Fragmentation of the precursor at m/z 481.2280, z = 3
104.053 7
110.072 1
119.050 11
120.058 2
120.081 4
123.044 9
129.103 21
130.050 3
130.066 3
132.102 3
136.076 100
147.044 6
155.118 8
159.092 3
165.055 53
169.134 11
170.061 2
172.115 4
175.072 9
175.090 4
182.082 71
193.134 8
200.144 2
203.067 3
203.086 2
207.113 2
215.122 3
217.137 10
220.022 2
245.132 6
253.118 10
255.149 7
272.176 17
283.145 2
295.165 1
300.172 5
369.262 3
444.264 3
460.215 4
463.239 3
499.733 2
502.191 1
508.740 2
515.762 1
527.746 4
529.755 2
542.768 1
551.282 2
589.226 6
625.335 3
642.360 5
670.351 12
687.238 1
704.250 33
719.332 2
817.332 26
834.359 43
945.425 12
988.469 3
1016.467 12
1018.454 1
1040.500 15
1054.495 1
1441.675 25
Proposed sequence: DSDRDDLKLMAY
Reliability: confident, 99%
Elemental formula: C60H96N16O23S | Mass error: +4.6 ppm | Explained intensity: 50% | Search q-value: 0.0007 | Protein: PAX-interacting protein 1 (PAXIP1, Q6ZW49) | Position in protein: 718-729 | Precursor neutral mass: 1440.662 Da | Residues the ladder does not order: D1-S2, D3-D5
Assigned peaks: 182.082 [y1], 253.118 [y2], 625.335 [y5], 203.067 [b2], 589.226 [b5], 704.250 [b6], 817.332 [b7], 945.425 [b8], 529.755 [b9^2], 1040.500 [b9-18], 175.072 [a2], 175.090 [MA-28 internal], 203.086 [MA internal], 217.137 [LM-28 internal], 245.132 [LM internal], 444.264 [KLMA internal], 502.191 [DRDD internal], 104.053 [M immonium], 136.076 [Y immonium]

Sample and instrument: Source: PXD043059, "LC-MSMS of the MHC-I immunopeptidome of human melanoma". Taxon: Homo sapiens. Experimental condition: extract: MHC class I immunoprecipitated peptides. These peptides were analyzed without prior protease digestion. Data acquired on orbitrap.